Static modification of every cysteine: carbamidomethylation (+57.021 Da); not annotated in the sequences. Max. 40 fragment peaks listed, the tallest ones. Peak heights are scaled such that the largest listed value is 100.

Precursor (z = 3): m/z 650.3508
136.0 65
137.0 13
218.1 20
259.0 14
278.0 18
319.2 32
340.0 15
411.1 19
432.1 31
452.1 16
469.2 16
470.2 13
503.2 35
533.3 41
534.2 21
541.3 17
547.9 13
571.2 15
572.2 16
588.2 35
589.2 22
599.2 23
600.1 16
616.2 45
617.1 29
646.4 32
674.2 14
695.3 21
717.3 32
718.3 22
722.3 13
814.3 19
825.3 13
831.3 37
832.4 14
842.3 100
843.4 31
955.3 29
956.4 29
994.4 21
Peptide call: FPSGNLPEIYNALTITAK
How sure: 99%
Molecular formula: C90H141N21O27 | Mass error: -0.0 ppm | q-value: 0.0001 | Species: Trichodesmium erythraeum | Observed mass: 1948.031 Da
Ions assigned:
136.0 imm(Y)
218.1 y2
319.2 y3
432.1 y4
469.2 b9-H2O 2+
503.2 b5
533.3 y5
588.2 a6
599.2 b6-NH3
616.2 b6
646.4 y6
695.3 b7-H2O
717.3 y7
814.3 y8-NH3 or a8
825.3 b8-NH3
831.3 y8
832.4 y8 13C
842.3 b8
843.4 b8 13C
955.3 b9
994.4 y9

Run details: The sample was prepared from Trichodesmium erythraeum IMS101. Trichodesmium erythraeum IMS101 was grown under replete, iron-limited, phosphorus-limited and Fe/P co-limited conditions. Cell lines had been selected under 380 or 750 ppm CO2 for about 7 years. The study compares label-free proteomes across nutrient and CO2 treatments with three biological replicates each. Sample details: strain: IMS101. The proteins underwent trypsin digestion. Tandem mass spectra were obtained on Orbitrap Fusion. Fragments were measured at unit resolution, so match them within 0.5 m/z.